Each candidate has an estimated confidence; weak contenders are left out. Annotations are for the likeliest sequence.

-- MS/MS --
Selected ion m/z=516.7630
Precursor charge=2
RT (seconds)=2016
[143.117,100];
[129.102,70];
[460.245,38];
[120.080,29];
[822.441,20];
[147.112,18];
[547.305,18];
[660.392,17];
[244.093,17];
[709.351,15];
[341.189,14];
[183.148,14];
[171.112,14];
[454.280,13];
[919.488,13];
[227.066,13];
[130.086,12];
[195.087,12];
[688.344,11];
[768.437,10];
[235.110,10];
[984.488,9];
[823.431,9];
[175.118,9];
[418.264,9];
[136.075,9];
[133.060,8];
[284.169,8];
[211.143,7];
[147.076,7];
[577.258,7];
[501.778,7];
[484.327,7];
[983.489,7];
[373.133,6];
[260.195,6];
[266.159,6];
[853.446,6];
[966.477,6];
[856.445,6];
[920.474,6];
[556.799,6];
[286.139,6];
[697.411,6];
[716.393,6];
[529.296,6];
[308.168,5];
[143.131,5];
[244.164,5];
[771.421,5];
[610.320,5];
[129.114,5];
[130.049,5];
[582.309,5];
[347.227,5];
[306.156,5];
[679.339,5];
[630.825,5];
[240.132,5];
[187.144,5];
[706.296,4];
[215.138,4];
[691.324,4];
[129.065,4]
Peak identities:
147.112,y1 +K
260.195,y2 +I
347.227,y3 +S
418.264,y4 +A
547.305,y5 +E
660.392,y6 +L
130.049,b1 +(ac)-S
373.133,b3 +DQ
129.102,y1-H2O
130.086,y1-NH3
529.296,y5-H2O
771.421,y7-NH3
227.066,b2-H2O
Best candidate: (ac)-SDQLEASIK 99%
PTMs: acetylation on the N-terminus; Theoretical neutral mass: 1031.5135 Da; Precursor mass error: -2.0 ppm; Intensity explained: 26%; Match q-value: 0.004; Protein: ATPase asna-1 (asna-1, P30632); Organism: Caenorhabditis elegans; Observed mass: 1031.511 Da

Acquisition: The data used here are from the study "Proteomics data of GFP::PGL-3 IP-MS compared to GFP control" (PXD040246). The analysed material came from Caenorhabditis elegans. Recorded for this sample: material: embryos; treatment: heat stress (26 °C); extract: GFP-Trap immunoprecipitation. The peptides come from proteins digested with trypsin. Setup: Orbitrap Exploris 480, HCD.